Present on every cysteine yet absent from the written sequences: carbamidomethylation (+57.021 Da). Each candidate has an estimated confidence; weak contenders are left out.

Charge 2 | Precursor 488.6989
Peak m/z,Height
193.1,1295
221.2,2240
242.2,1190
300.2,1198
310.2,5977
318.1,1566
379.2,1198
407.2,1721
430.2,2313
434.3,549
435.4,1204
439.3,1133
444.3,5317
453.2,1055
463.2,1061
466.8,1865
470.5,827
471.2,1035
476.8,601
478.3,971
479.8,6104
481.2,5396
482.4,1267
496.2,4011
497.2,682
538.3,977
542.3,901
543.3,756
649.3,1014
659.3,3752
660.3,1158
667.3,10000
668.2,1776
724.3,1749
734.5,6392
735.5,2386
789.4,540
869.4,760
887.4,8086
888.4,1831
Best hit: STEYGEGYA
ID confidence: high
Runners-up: none in contention
Modifications: none
Chemical formula: C42H57N9O18
Monoisotopic mass: 975.3822 Da
Precursor error: +1.1 ppm
Bonds covered: 6 of 8
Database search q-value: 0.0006
Taxon: Homo sapiens
Neutral mass: 975.383 Da
Cleavage: one end was not made by the enzyme
Residues whose order the peaks leave open: S1-E3
Ions assigned: 667.3 (b6) | 887.4 (b8) | 479.8 (precursor-H2O^2+) | 310.2 (y3) | 481.2 (b4) | 496.2 (y5) | 659.3 (y6) | 888.4 (b8 M+1) | 668.2 (b6 M+1) | 724.3 (b7) | 318.1 (b3) | 300.2 (b3-H2O) | 660.3 (y6 M+1) | 439.3 (y4) | 463.2 (b4-H2O) | 453.2 (a4) | 649.3 (b6-H2O) | 538.3 (b5) | 869.4 (b8-H2O) | 497.2 (y5 M+1)

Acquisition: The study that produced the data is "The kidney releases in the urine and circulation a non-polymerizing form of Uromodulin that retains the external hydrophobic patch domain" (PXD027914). The biological source of the sample is Homo sapiens. The sample: method: Orbitrap Fusion Lumos, trypsin digest, CID. Cleavage enzyme: trypsin. MS2 fragmentation method: CID. Expect fragment mass errors of up to 0.5 m/z.